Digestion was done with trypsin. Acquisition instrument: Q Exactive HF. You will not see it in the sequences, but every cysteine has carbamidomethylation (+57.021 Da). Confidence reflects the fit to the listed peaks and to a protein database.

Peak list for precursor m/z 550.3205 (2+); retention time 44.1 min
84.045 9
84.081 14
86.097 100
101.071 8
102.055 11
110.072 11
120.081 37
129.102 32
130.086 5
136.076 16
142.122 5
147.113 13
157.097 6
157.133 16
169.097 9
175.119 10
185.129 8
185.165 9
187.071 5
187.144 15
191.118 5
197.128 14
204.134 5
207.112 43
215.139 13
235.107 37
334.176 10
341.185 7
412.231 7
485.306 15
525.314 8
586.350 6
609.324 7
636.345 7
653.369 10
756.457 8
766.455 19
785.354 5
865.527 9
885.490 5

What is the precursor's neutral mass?
The value is 1098.626 Da, the product of (m/z − 1.00728) and 2.

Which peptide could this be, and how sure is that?
SFVIQLAGHK
Confidence in the match: 90%

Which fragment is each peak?
84.045 (immonium Q-NH3) | 84.081 (immonium K-NH3) | 86.097 (immonium L/I) | 101.071 (immonium Q) | 110.072 (immonium H) | 120.081 (immonium F) | 129.102 (y1-H2O) | 130.086 (y1-NH3) | 147.113 (y1) | 157.133 (internal-LA-CO) | 185.129 (internal-LA) | 207.112 (a2) | 235.107 (b2) | 334.176 (b3) | 412.231 (y4) | 525.314 (y5) | 636.345 (y6-NH3) | 653.369 (y6) | 766.455 (y7) | 865.527 (y8)

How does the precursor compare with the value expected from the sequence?
The m/z calculates to 550.3166, so the error is +7.1 ppm.